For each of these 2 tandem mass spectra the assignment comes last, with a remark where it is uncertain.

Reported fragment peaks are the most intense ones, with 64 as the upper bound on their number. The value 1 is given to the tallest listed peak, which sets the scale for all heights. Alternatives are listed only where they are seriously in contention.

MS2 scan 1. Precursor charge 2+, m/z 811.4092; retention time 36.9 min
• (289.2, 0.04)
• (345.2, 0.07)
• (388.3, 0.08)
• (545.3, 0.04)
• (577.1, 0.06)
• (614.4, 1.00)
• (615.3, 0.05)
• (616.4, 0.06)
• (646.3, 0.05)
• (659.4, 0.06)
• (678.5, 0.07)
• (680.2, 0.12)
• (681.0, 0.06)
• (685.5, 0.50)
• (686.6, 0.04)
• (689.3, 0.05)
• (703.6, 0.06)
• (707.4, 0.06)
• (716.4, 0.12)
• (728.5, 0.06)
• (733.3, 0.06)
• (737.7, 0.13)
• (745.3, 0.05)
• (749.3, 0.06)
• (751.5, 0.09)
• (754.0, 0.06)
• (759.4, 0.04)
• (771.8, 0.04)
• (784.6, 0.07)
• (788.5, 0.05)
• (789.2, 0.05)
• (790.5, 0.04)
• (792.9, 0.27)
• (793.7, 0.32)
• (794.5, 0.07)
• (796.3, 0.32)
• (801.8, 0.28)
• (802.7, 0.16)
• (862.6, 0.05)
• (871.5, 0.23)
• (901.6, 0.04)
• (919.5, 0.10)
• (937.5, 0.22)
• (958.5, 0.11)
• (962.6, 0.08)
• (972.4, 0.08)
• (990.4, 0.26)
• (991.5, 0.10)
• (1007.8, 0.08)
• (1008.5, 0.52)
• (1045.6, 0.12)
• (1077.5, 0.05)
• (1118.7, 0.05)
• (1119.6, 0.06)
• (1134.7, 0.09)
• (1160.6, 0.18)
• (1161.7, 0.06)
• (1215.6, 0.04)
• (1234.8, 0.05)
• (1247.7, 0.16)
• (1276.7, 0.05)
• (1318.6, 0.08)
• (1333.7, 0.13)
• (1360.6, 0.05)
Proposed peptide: not identified

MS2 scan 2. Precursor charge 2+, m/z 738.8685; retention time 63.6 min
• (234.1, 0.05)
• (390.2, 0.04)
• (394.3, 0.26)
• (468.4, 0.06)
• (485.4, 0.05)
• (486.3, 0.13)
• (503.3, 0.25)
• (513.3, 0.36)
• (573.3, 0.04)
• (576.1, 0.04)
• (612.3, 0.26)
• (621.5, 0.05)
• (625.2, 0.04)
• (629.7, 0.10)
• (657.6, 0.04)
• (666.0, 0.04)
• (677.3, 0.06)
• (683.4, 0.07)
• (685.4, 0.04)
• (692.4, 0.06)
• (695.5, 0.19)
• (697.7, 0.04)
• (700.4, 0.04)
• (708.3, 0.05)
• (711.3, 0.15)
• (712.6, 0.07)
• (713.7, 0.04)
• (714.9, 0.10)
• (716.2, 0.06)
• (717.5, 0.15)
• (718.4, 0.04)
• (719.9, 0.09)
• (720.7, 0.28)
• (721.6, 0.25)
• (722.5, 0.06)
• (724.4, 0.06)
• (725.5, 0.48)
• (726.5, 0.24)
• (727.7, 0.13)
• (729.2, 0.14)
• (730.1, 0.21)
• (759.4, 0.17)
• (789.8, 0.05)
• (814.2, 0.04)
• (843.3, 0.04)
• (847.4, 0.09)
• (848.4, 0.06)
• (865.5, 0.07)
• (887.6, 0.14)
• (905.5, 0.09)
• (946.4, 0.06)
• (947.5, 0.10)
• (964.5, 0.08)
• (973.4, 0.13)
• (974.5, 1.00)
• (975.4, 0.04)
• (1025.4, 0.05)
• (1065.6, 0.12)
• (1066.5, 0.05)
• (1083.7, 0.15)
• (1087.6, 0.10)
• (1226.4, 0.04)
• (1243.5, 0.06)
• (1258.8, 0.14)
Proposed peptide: unknown

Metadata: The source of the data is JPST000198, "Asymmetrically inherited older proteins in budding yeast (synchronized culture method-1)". Taxon: Saccharomyces cerevisiae. The study looks for older proteins that are asymmetrically kept by budding yeast mother cells during division. Cells were synchronized in G1 with alpha-factor mating pheromone, then grown through one cycle while newly made proteins were labelled with a stable isotope amino acid. Mother and daughter cells were then separated and analysed in three datasets, each split into fractions. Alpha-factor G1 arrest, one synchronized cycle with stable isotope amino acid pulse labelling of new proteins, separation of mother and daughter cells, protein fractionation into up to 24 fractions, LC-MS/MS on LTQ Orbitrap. Proteins were subjected to digestion with trypsin. Spectra were acquired on LTQ Orbitrap. MS2 resolution: low (0.5 m/z tolerance).